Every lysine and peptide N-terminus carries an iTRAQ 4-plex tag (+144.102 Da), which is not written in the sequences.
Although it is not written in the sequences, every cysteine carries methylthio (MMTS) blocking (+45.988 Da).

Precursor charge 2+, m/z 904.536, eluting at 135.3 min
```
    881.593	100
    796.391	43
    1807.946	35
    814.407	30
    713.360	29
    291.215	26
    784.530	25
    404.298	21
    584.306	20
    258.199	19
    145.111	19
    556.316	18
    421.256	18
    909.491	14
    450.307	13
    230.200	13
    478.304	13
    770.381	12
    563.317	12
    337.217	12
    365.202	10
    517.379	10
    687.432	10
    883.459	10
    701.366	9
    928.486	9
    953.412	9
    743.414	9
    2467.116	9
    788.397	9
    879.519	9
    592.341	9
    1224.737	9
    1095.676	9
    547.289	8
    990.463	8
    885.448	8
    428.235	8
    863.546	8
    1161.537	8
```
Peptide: IYYETLPPGILIK (confidence 99%)
Mods: only the fixed ones; Calculated monoisotopic mass: 1807.0739 Da; Share of listed intensity explained: 45%; Bond coverage: 7 of 12; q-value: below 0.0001; Protein match: ABC transporter substrate-binding protein (DN052_12945, A0A2W1K1A2); Protein positions: 114-126; Precursor neutral mass: 1807.057 Da
Assignments: 291.215 is y1; 404.298 is y2; 517.379 is y3; 881.593 is y7; 421.256 is b2; 713.360 is b4; 814.407 is b5; 796.391 is b5-H2O; 230.200 is a1; 478.304 is internal PPGIL

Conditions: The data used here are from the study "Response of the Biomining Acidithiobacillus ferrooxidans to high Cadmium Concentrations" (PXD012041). The sample was prepared from Acidithiobacillus ferrooxidans ATCC 53993. Recorded for this sample: strain: ATCC 53993; material: cells; itraq mix: control (114), adapted to 100 mM CdSO4 (115), 60 min shock in 75 mM CdSO4 (116). Protein digestion was performed with trypsin. Mass spectrometer used: TripleTOF 5600.